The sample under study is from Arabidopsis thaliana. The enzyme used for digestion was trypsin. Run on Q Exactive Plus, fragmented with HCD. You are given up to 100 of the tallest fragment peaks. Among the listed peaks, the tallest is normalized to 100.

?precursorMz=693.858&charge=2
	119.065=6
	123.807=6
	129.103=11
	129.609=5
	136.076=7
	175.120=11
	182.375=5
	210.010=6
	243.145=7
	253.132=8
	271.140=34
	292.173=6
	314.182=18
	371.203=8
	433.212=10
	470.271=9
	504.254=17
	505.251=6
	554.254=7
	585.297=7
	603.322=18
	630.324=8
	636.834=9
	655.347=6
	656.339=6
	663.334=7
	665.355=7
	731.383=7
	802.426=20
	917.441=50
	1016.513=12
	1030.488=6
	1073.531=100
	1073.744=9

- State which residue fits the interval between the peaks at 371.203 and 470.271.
  The spacing comes out at 99.068. That corresponds to valine (V), residue mass 99.068.

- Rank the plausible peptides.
  * AK[GG]GVDAQVASGGGR | near certain, 99%

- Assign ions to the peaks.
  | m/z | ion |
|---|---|
| 175.120 | y1 |
| 433.212 | y5 |
| 504.254 | y6 |
| 603.322 | y7 |
| 731.383 | y8 |
| 802.426 | y9 |
| 917.441 | y10 |
| 1016.513 | y11 |
| 1073.531 | y12 |
| 314.182 | b2 |
| 371.203 | b3 |
| 470.271 | b4 |
| 585.297 | b5 |
| 656.339 | b6 |

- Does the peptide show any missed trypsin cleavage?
  Count: 0.

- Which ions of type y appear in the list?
  y1, y5, y6, y7, y8, y9, y10, y11 and y12.

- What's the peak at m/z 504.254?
  m/z 504.254 is assigned as y6, that is, the last 6 residues (ASGGGR), charge 1+.